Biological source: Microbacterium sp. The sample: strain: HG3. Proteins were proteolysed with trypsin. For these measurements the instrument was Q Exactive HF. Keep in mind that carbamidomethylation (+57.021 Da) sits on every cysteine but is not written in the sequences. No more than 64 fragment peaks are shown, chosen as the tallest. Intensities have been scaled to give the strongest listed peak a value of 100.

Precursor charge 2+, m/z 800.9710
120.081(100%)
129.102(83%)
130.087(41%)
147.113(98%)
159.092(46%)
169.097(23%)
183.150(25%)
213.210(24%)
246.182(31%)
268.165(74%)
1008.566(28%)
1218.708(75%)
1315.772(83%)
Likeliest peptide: VSVPPLSNTFISLVK [fairly high]
PTMs: none
Chemical formula: C75H125N17O21
Calculated monoisotopic mass: 1599.9236 Da
Precursor mass error: +2.4 ppm
Explained intensity: 87%
Cleavages seen: 5 of 14
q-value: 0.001
Measured neutral mass: 1599.927 Da
Order not fixed by the main ion series: V1-V3, P5-L6, S7-L13
Ion assignments: 120.081 F immonium, 129.102 y1-H2O, 130.087 y1-NH3, 147.113 y1, 169.097 b2-H2O, 246.182 y2, 268.165 b3-H2O, 1008.566 y9, 1218.708 y11, 1315.772 y12